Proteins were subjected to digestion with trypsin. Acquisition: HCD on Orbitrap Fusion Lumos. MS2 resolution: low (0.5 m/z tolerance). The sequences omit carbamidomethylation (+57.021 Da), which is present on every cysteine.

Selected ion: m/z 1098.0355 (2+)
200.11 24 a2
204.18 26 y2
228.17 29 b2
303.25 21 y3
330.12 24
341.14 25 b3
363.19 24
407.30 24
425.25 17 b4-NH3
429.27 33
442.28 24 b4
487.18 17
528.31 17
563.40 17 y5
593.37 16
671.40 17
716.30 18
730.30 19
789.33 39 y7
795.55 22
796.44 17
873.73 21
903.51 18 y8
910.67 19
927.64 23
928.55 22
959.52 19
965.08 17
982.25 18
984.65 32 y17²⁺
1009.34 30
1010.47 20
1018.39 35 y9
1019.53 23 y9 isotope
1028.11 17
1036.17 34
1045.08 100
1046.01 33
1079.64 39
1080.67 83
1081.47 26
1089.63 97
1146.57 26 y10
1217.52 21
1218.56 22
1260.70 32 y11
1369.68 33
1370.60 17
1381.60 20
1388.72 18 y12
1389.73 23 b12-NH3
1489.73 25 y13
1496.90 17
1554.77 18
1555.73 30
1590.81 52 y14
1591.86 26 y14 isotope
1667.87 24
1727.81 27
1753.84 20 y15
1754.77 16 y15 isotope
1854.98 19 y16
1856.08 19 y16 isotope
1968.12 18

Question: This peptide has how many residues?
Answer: The peptide has 19 residues.

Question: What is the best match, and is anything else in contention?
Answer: QVITYTTQNKDNPEMEVGK
Assignment confidence: 99%

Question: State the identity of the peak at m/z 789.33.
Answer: The peak at m/z 789.33 is assigned to y7, which represents the last 7 residues (PEMEVGK), charge 1+.

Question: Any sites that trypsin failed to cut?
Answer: 1 (after K10).

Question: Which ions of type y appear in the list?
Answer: y2, y3, y5, y7, y8, y9, y10, y11, y12, y13, y14, y15, y16 and y17.